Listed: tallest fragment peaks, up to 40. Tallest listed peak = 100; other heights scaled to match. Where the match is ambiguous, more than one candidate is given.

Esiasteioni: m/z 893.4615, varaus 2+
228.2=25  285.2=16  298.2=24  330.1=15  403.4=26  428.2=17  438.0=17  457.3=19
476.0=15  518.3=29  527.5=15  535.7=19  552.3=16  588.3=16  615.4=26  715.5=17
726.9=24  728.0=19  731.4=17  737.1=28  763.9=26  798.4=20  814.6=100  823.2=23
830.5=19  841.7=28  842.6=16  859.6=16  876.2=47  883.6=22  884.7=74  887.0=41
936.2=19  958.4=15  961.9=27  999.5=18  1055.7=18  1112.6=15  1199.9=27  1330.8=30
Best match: SAPEAMGALKDALALDGR
Chance of being right: 90%
Also possible: n/a
Mods: none
Chemical formula: C75H128N22O26S
Error: -0.4 ppm
Backbone bonds with an ion: 4 of 17
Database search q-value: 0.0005
Neutral mass: 1784.908 Da
Peaks accounted for: 228.2: a3, 428.2: a5, 715.5: y7 or b8, 814.6: y16(2+), 830.5: y8, 884.7: prec-18(2+), 1199.9: y12, 1330.8: y13

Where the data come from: Source species: Methylorubrum extorquens PA1. Proteins were digested with trypsin. How were the spectra acquired? On Orbitrap Fusion, using HCD. Expect fragment mass errors of up to 0.5 m/z.